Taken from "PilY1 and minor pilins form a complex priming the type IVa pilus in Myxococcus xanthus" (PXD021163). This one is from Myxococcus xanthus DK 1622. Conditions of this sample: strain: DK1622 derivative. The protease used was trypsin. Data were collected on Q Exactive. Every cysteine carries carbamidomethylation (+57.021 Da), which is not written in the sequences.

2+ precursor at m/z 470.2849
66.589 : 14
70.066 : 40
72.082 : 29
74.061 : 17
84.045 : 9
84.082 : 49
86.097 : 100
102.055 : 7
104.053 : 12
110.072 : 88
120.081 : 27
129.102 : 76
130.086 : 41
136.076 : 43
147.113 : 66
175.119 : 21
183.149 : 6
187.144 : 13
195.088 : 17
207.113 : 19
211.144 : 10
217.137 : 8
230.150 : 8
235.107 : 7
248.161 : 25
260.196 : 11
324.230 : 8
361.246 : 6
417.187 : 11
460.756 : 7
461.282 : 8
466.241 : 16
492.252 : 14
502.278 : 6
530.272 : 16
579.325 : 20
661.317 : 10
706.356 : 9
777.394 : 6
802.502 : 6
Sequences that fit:
1) HGTVAILTK [99%]
Modified residues: none | Theoretical neutral mass: 938.5549 Da | Matched intensity: 63% | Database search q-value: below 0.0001 | Protein match: L-aspartate oxidase (nadB, Q1D3H8) | Species: Myxococcus xanthus | Measured neutral mass: 938.555 Da
Fragment ions:
  72.082 imm. V
  74.061 imm. T
  84.082 imm. K-NH3
  86.097 imm. L/I
  110.072 imm. H
  129.102 y1-H2O
  130.086 y1-NH3
  147.113 y1
  195.088 b2
  230.150 y2-H2O
  248.161 y2
  361.246 y3
  461.282 prec-H2O++
  466.241 b5
  579.325 b6
  802.502 y8